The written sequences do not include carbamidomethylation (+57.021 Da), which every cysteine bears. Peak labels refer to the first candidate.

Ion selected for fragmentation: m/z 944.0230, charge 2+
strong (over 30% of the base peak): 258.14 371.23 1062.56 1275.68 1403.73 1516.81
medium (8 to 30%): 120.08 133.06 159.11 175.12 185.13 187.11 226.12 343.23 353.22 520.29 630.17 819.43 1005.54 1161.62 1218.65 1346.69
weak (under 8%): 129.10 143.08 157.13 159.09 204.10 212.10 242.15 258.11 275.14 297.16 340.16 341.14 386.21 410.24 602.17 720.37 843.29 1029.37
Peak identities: 157.13 [int. AI-CO], 159.11 [a2], 175.12 [y1], 185.13 [int. AI], 187.11 [b2], 242.15 [int. IGA], 258.14 [b3], 343.23 [a4], 353.22 [b4-H2O], 371.23 [b4], 520.29 [y4], 720.37 [y6], 819.43 [y7], 1005.54 [y9], 1062.56 [y10], 1161.62 [y11], 1218.65 [y12], 1275.68 [y13], 1346.69 [y14], 1403.73 [y15], 1516.81 [y16]
ID: SVAIIGAGGVGSVVAEMLTR (99%)
Modified residues: none
Matched intensity: 81%
Backbone bonds with an ion: 14 of 19
From protein: Ubiquitin-like modifier-activating enzyme 5 (Tb09.160.4430, Q38EW4)
Order not shown by the fragments: S1-V2, S12-V13, A15-E16, M17-T19

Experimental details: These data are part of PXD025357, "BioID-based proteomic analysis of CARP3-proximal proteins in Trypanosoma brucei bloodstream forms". The sample was taken from Trypanosoma brucei. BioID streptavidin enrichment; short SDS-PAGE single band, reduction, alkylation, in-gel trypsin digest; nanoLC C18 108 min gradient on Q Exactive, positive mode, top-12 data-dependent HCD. Recorded for this sample: material: cells; time: bloodstream form. Protease for the digest: trypsin. Tandem mass spectra were obtained on Q Exactive. Note that fragments of known charge are reported as if singly charged.